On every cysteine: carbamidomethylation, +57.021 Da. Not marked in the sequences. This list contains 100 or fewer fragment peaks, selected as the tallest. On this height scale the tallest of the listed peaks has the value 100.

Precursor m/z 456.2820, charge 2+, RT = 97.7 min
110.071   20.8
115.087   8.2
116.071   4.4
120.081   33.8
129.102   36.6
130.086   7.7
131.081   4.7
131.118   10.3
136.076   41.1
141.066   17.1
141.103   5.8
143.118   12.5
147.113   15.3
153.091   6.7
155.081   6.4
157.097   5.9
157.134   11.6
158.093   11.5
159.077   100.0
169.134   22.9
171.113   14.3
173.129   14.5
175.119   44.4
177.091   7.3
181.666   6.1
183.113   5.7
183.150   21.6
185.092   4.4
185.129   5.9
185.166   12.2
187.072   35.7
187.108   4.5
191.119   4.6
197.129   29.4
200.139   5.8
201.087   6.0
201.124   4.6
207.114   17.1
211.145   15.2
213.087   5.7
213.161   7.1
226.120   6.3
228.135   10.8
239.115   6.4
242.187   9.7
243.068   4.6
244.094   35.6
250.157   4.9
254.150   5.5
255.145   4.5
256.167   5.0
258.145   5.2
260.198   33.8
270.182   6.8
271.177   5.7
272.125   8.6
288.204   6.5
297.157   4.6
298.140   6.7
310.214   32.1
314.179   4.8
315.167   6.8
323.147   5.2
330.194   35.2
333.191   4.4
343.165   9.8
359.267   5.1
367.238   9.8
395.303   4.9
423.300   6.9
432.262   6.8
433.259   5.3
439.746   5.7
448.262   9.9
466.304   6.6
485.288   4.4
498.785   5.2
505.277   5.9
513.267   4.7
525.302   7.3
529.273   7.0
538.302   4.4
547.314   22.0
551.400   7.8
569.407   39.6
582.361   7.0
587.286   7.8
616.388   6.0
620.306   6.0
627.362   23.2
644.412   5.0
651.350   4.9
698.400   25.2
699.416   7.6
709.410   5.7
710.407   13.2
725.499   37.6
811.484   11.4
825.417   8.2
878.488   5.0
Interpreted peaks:
147.113: y1
260.198: y2
359.267: y3
569.407: y5
725.499: y7
187.072: b2
244.094: b3
343.165: b4
129.102: y1-H2O
130.086: y1-NH3
242.187: y2-H2O
159.077: a2
315.167: a4
228.135: int. AGV
270.182: int. GVL
310.214: int. VLP
367.238: int. GVLP
423.300: int. LPVL
Likeliest peptide: DAGVLPVLK
Estimated probability: 99%
Molecular formula: C42H74N10O12
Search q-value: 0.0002

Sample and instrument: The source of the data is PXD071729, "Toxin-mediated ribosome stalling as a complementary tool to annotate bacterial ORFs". Species of origin: Mycobacterium tuberculosis H37Rv. Enzyme used for proteolysis: trypsin. The instrument in this experiment was Orbitrap Eclipse.